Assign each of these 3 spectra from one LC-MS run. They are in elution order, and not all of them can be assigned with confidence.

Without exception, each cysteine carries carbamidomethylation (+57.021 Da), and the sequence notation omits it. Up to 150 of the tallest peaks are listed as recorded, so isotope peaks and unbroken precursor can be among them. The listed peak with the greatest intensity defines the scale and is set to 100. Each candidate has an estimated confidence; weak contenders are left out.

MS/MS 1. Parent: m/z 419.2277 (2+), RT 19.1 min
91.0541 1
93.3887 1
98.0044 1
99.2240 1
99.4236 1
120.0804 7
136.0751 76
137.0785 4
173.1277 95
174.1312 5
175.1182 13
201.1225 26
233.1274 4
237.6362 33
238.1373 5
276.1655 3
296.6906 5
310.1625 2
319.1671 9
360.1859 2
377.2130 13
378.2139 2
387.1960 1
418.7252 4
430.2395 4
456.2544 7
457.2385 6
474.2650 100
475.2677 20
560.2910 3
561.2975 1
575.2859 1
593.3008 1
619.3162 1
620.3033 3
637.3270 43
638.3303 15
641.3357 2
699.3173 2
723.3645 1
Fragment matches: 175.12 [y1 +R], 276.17 [y2 +T], 377.21 [y3 +T], 474.27 [y4 +P], 237.64 [y4++], 637.33 [y5 +Y], 319.17 [y5++], 201.12 [b2 +SL], 360.19 [y3-NH3], 456.25 [y4-H2O], 457.24 [y4-NH3], 619.32 [y5-H2O], 620.30 [y5-NH3], 310.16 [y5-H2O++], 173.13 [a2], 136.08 [immonium Y], 137.08 [immonium Y M+1], 174.13 [a2 M+1], 238.14 [y4++ M+1], 378.21 [y3 M+1], 475.27 [y4 M+1], 638.33 [y5 M+1]
Hits:
1. SLYPTTR - 95%
Molecular formula: C37H60N10O12
Residues whose order the peaks leave open: S1-L2

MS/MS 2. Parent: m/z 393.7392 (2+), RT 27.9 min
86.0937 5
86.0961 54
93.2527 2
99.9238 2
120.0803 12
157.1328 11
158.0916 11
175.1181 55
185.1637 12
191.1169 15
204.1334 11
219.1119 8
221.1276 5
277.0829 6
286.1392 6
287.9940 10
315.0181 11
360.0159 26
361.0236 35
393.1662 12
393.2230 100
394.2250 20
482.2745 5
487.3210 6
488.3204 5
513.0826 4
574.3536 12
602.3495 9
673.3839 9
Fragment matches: 204.13 [y2 +GK], 487.32 [y5 +LGI], 602.35 [y6 +D], 673.38 [y7 +A], 157.13 [a2], 286.14 [DLG internal], 86.10 [immonium L/I]
Hits:
1. IADLGIGK - 85%
Molecular formula: C35H63N9O11
Residues whose order the peaks leave open: L4-I6, G7-K8

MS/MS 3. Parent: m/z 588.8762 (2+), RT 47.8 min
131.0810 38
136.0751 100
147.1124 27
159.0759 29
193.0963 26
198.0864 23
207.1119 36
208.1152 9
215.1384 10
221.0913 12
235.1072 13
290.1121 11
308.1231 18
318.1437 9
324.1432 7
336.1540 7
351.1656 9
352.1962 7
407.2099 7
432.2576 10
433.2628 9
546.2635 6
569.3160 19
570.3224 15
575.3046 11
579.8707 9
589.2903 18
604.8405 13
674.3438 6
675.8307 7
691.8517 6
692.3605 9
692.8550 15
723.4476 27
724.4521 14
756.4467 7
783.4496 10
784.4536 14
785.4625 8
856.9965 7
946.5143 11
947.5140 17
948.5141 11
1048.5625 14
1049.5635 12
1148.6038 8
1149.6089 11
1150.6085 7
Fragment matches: nothing assigned
Hits: no confident match

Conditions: Organism: Mycolicibacterium smegmatis. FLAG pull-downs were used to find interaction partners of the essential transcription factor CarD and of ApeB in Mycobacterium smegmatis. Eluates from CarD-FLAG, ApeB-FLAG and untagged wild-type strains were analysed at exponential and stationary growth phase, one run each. Sample details: material: cells; genotype: ApeB-FLAG; treatment: anhydrotetracycline induction; dose: 10 ng/mL anhydrotetracycline; time: stationary phase (24 h); medium: Middlebrook 7H9 with 0.2% glycerol and 0.05% Tween 80; extract: anti-FLAG immunoprecipitation eluate. The enzyme used for digestion was trypsin. Which instrument and fragmentation? Orbitrap Fusion Lumos and HCD.